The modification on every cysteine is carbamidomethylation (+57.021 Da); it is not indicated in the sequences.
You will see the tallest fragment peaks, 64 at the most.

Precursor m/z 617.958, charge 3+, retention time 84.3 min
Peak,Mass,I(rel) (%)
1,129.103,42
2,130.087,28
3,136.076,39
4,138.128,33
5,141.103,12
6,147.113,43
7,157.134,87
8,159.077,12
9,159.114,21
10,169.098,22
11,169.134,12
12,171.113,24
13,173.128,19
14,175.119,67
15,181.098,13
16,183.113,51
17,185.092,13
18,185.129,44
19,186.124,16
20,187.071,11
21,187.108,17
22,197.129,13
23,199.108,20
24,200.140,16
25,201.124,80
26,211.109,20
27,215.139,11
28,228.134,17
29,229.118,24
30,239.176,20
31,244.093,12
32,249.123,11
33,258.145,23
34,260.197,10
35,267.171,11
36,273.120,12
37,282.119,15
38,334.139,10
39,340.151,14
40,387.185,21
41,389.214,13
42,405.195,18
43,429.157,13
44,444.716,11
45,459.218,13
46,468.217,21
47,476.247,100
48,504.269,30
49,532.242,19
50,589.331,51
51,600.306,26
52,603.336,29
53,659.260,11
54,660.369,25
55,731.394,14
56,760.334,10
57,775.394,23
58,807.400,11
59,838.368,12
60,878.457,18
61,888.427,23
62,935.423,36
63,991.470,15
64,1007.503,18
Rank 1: AISGHM(+15.99)FTTDDALSVDR (99%)
Modified residues: oxidation on M6; Explained intensity: 34%; Taxon: Caenorhabditis elegans; Neutral mass: 1850.852 Da
Peaks accounted for:
y_4 476.247
a_2 157.134
y_1 175.119
y_5 589.331
b_2 185.129
y_6 660.369
internal-ISG 258.145
y_7 775.394
internal-DALS 387.185
y_9 991.470
internal-SGH 282.119
internal-SGHM(+15.99) 429.157
y_3 389.214
y_4-NH3 459.218
y_2-NH3 273.120
Probable second peptide in the scan: EVEFQVVEEK, 2+, precursor 618.31. Ions: y_1 147.113, b_2 229.118, y_4 504.269, y_5 603.336, y_6 731.394, y_7 878.457, y_8 1007.503

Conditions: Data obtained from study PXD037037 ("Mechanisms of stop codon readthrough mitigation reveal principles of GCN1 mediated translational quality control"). Species listed for the study: Caenorhabditis elegans and Homo sapiens. The sample was digested using trypsin. The measurements used Q Exactive HF as the mass spectrometer and HCD for fragmentation.